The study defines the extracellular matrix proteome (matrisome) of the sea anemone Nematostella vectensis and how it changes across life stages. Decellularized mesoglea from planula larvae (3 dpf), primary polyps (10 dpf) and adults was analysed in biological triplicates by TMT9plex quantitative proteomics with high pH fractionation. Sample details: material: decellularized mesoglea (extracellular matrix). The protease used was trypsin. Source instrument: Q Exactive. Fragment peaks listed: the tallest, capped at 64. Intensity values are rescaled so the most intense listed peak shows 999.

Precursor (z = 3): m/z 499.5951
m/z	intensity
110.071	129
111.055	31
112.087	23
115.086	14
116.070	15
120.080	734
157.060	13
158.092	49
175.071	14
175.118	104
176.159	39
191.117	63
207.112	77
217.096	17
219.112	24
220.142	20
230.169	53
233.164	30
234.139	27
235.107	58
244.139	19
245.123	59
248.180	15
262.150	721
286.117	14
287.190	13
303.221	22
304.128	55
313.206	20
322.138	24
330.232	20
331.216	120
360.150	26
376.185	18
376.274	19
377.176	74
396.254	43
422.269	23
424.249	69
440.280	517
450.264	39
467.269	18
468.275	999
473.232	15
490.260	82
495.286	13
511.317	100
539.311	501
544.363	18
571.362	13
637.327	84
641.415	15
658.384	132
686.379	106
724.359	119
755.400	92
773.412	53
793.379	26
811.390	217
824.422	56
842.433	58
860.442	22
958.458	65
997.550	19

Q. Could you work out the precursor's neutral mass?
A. (m/z − 1.00728) × 3 = 1495.763 Da.

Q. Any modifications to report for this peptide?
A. Affirmative: a TMT 6/10/11-plex tag on the N-terminus.

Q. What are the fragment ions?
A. {"y1": 175.118, "y2": 262.150, "y3": 377.176, "y4": 490.260, "y5": 637.327, "y6": 724.359, "y7": 811.390, "y8": 958.458, "b1": 331.216, "b2": 468.275, "b3": 539.311, "b4": 686.379, "b5": 773.412, "b6": 860.442, "y1-NH3": 158.092, "y2-H2O": 244.139, "y2-NH3": 245.123, "y3-NH3": 360.150, "y4-NH3": 473.232, "y7-H2O": 793.379, "b2-H2O": 450.264, "b5-H2O": 755.400, "b6-H2O": 842.433, "a1": 303.221, "a2": 440.280, "a3": 511.317, "a4": 658.384, "int(SS-H2O)": 157.060, "int(SS)": 175.071, "int(AF-CO)": 191.117, "int(FS-CO)": 207.112, "int(FS-H2O)": 217.096, "int(AF)": 219.112, "int(FS)": 235.107, "int(FSS-H2O)": 304.128, "int(FSS)": 322.138, "int(FLD)": 376.185, "imm(H)": 110.071, "imm(R-NH3)": 112.087, "imm(F)": 120.080, "whole tag": 230.169}

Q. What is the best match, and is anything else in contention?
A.
- [TMT6plex]-THAFSSFLDSR, 0.99

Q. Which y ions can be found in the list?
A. y1, y2, y3, y4, y5, y6, y7 and y8.

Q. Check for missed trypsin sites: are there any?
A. None were missed.

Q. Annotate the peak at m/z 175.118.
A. Peak m/z 175.118 -> y1: the last residue (R), charge 1+.

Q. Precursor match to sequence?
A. From the calculated m/z, 499.5947, an error of +0.8 ppm follows.